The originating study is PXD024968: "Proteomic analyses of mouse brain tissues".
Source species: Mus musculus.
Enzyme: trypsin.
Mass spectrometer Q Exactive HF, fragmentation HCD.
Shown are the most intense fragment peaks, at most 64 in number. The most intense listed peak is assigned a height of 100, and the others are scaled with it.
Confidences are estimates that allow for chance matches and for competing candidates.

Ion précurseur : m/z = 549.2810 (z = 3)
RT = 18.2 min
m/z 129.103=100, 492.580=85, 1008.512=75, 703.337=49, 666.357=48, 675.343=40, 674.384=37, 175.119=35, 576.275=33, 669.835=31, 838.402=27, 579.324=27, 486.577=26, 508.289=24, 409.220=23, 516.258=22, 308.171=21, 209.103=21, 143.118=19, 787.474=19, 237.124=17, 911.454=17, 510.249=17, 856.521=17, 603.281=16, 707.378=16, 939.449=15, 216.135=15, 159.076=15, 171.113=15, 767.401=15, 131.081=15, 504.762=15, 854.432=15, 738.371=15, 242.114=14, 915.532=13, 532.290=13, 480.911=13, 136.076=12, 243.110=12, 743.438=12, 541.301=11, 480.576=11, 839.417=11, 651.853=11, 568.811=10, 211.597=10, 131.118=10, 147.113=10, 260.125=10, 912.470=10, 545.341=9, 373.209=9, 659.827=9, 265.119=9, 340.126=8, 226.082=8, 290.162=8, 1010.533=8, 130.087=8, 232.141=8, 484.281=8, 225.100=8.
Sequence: VAHSDKPGSTSAVSFR
How sure: 99%
Formula: C70H112N22O24
Intensity explained: 43%
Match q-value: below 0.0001
Protein: Vesicle-associated membrane protein-associated protein A (Vapa, Q9WV55)
Residues: 206-221
Protein's organism: Mus musculus
Peak identities:
492.580  y14+++
1008.512  y10
666.357  y6
175.119  y1
669.835  y13++
579.324  y5
508.289  y4
409.220  y3
516.258  y15+++
308.171  b3
143.118  a2
911.454  y9
171.113  b2
767.401  y7
504.762  y10++
854.432  y8
738.371  y14++
242.114  int. PGS
568.811  y11++
260.125  int. TSA
340.126  int. HSD
290.162  y5++